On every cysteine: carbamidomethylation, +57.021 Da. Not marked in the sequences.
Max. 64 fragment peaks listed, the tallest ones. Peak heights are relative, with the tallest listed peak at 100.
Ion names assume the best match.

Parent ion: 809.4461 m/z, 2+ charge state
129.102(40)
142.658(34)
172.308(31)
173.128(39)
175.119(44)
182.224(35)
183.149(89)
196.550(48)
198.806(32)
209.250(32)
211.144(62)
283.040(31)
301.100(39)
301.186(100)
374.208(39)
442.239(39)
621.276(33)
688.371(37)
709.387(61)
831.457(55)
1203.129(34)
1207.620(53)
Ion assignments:
301.186 → y3
709.387 → y14(2+)
831.457 → y9
1207.620 → y12
129.102 → y1-H2O
374.208 → PLY internal
173.128 → a2
688.371 → b6
Candidate sequences:
1. SIPLYNVTGVSVSPGK	90%
Theoretical neutral mass: 1616.8774 Da
Error: +0.2 ppm
Share of listed intensity explained: 42%
Cleavages seen: 5 of 15
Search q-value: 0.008
From protein: Unconventional myosin-Id (MYO1D, A0A671XFR3)
Position in protein: 902-917
Protein's organism: Sparus aurata

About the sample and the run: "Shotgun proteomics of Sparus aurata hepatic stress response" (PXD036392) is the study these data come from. Species of origin: Sparus aurata. The digestion used trypsin. Instrument for these spectra: Q Exactive.